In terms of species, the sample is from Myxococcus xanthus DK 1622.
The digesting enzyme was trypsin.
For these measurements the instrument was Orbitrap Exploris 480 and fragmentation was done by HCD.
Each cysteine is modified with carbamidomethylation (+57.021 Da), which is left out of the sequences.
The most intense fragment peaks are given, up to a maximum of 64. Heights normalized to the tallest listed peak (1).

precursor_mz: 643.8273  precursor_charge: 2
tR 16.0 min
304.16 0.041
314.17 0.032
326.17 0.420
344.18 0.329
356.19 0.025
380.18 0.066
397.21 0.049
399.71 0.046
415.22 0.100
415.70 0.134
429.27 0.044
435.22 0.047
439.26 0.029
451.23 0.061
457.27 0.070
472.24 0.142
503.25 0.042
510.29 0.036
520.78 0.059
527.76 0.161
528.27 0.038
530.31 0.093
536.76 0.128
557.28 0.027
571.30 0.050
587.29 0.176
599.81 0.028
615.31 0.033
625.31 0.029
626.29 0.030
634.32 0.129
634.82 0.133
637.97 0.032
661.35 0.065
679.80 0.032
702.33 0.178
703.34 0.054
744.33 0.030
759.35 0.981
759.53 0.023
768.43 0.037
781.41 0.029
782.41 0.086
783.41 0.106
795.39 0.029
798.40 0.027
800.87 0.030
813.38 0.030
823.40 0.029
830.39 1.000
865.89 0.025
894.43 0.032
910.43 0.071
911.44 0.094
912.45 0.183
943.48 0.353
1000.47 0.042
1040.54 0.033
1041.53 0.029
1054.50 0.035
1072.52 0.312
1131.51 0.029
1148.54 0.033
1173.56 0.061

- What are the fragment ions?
  304.16	y2 +ER
451.23	y3 +F
702.33	y6 +GGH
759.35	y7 +G
380.18	y7 2+
830.39	y8 +A
415.70	y8 2+
943.48	y9 +L
472.24	y9 2+
1072.52	y10 +E
536.76	y10 2+
1173.56	y11 +T
587.29	y11 2+
344.18	b3 +LTE
457.27	b4 +L
1054.50	y10-H2O
527.76	y10-H2O 2+
326.17	b3-H2O
439.26	b4-H2O
510.29	b5-H2O
429.27	a4
634.82	parent-H2O 2+
314.17	int. ELA
415.22	int. TELA

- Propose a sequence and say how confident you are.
  LTELAGGGHFER (prob. 0.99)

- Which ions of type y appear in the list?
  y2, y3, y6, y7, y8, y9, y10 and y11.

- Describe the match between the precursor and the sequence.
  Theoretical m/z = 643.8280, thus error = -1.1 ppm.

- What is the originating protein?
  Nucleotide-binding protein MXAN_6564 (MXAN_6564, Q1CY37), residues 45 to 56.

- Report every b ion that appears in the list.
  b3 and b4.